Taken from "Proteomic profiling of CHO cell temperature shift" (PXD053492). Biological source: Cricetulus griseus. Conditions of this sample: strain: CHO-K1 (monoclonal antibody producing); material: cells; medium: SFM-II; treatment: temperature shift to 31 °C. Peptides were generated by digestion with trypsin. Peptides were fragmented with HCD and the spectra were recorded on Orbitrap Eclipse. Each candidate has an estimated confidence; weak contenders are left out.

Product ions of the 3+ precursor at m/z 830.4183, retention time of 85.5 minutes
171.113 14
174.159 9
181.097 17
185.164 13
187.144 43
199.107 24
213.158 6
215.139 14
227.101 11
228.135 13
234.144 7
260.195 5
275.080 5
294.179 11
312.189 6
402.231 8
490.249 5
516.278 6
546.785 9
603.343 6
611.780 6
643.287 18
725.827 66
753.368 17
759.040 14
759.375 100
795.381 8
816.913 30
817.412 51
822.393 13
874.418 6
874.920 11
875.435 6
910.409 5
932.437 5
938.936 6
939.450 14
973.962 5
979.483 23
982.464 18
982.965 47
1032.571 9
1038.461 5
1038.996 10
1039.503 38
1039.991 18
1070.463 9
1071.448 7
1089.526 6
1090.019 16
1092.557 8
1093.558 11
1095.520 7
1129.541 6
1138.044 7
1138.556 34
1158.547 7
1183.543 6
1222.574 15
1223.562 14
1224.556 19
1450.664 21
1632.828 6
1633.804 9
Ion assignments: y2 234.144, y4 402.231, y5 516.278, y9 979.483, y9²⁺ 490.249, y10 1092.557, y10²⁺ 546.785, y16 1632.828, y16²⁺ 816.913, y17²⁺ 874.418, y18²⁺ 938.936, y19²⁺ 982.464, y20²⁺ 1038.996, y21²⁺ 1089.526, y22²⁺ 1138.044, y22³⁺ 759.040, b2 215.139, b3 312.189, y15-H2O²⁺ 759.375, y19-NH3²⁺ 973.962, y22-NH3²⁺ 1129.541, b3-H2O 294.179, a2 187.144, internal PTLSED 643.287, y16²⁺ iso1 817.412, y17²⁺ iso1 874.920, y21²⁺ iso1 1090.019
Match: TLPTLSEDPSGEGILGYDKNPASK
Estimated probability: 99%
Chemical formula: C108H173N27O40 | Theoretical neutral mass: 2488.2333 Da | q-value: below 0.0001 | Observed mass: 2488.233 Da | Order not shown by the fragments: T1-L2, P9-I14, G16-K19, P21-A22, S23-K24